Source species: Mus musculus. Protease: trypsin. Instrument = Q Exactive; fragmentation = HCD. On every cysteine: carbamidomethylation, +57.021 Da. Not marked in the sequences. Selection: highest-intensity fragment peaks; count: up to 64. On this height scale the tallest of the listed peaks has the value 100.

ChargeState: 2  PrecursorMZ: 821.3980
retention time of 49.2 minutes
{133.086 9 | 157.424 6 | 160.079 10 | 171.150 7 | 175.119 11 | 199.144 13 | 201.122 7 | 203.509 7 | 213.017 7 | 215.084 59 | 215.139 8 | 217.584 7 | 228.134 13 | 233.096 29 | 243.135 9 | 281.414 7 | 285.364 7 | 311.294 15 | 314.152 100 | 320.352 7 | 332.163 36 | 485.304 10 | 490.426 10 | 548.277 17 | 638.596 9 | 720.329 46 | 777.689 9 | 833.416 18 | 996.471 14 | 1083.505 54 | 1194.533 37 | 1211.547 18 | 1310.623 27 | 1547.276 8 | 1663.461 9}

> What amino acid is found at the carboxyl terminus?
K (lysine).

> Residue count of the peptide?
Peptide length = 14 residues.

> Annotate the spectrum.
y4 548.277; y6 720.329; y7 833.416; y8 996.471; y9 1083.505; y10 1211.547; y11 1310.623; b2 233.096; b3 332.163; y10-NH3 1194.533; b2-H2O 215.084; b3-H2O 314.152; internal-VV-CO 171.150; internal-VV 199.144; internal-TV 201.122; internal-VQ 228.134

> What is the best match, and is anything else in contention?
* MTVVQSYLGDTHYK: 99%

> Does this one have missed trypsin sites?
No missed cleavages.

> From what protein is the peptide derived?
Calcium-transporting ATPase (Atp2b3, Q0VF55), residues 483 to 496.